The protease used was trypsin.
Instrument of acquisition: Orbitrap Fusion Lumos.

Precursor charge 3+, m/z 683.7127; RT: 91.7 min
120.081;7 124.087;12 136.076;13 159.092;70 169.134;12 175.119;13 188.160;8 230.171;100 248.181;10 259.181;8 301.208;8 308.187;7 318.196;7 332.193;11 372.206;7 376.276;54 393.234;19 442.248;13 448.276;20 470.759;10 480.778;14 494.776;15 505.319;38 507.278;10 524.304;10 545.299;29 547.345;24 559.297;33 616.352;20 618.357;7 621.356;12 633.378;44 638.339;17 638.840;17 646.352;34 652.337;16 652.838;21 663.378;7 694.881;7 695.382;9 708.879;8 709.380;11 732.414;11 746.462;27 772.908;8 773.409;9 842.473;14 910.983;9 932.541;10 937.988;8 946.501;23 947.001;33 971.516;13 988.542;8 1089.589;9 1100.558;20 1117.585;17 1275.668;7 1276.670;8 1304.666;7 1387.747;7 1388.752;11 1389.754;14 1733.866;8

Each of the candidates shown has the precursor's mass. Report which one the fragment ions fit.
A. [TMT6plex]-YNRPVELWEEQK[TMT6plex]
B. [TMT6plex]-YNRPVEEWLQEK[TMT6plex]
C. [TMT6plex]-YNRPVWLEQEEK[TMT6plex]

B, which is [TMT6plex]-YNRPVEEWLQEK[TMT6plex]. Per candidate, the matched b and y ions number 10 for A, 16 for B and 7 for C.

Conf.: 99%
Peak labels:
| m/z | ion |
|---|---|
| 376.276 | y1 |
| 505.319 | y2 |
| 633.378 | y3 |
| 746.462 | y4 |
| 932.541 | y5 |
| 393.234 | b1 |
| 507.278 | b2 |
| 663.378 | b3 |
| 332.193 | b3++ |
| 988.542 | b6 |
| 494.776 | b6++ |
| 1117.585 | b7 |
| 559.297 | b7++ |
| 652.337 | b8++ |
| 708.879 | b9++ |
| 772.908 | b10++ |
| 616.352 | y3-NH3 |
| 308.187 | y3-H2O++ |
| 646.352 | b3-NH3 |
| 372.206 | b4-NH3++ |
| 842.473 | b5-NH3 |
| 971.516 | b6-NH3 |
| 1100.558 | b7-NH3 |
| 1089.589 | a7 |
| 136.076 | imm. Y |
| 159.092 | imm. W |
| 230.171 | cleaved tag |
| 652.838 | b8++ isotope |
| 709.380 | b9++ isotope |
| 773.409 | b10++ isotope |